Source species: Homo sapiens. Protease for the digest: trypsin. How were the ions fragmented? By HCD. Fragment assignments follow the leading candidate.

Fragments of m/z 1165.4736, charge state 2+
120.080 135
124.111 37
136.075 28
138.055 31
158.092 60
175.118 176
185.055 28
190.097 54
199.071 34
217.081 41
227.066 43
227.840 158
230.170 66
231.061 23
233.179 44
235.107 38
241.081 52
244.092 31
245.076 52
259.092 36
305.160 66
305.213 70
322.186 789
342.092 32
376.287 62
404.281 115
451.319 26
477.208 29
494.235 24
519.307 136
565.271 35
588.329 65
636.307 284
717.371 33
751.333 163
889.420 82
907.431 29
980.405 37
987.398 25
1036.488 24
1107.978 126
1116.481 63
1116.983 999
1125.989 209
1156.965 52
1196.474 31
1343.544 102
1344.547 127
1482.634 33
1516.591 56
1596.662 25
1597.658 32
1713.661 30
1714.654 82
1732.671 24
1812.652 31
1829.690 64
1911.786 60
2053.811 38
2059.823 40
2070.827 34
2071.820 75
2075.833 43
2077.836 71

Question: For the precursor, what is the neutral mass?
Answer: Take the m/z, subtract 1.00728, multiply what remains by 2, and you get 2328.933 Da.

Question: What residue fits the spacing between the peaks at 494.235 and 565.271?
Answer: The step is 71.036; alanine (A) has residue mass 71.037 and matches it.

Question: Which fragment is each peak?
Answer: {"175.118": "y1", "322.186": "y2", "494.235": "y4", "565.271": "y5", "636.307": "y6", "751.333": "y7", "980.405": "y9", "1196.474": "y11", "1343.544": "y12", "404.281": "b1", "519.307": "b2", "987.398": "b6", "158.092": "y1-17", "305.160": "y2-17", "477.208": "y4-17", "1713.661": "y16-98", "588.329": "b3-98", "717.371": "b4-98", "889.420": "b6-98", "1036.488": "b7-98", "1596.662": "b12-98", "376.287": "a1", "1116.481": "parent-98^2+", "1156.965": "parent-17^2+", "199.071": "internal-SE-18", "217.081": "internal-SE", "231.061": "internal-DD", "235.107": "internal-FS", "244.092": "internal-EN", "120.080": "imm. F", "305.213": "whole tag", "1344.547": "y12 isotope", "1597.658": "b12-98 isotope"}

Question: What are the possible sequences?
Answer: [+304.2071]-VDS[+79.9663]EGDFSENDDAAGDFR
Certainty: 0.99
Could also be: n/a

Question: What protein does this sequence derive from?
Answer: A-kinase anchor protein 8 (AKAP8, O43823), residues 321 to 338.

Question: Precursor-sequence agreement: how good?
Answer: The calculated m/z comes out at 1165.4745, for an error of -0.8 ppm.

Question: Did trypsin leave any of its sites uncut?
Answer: It has none.

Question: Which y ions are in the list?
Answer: y1, y2, y4, y5, y6, y7, y9, y11 and y12.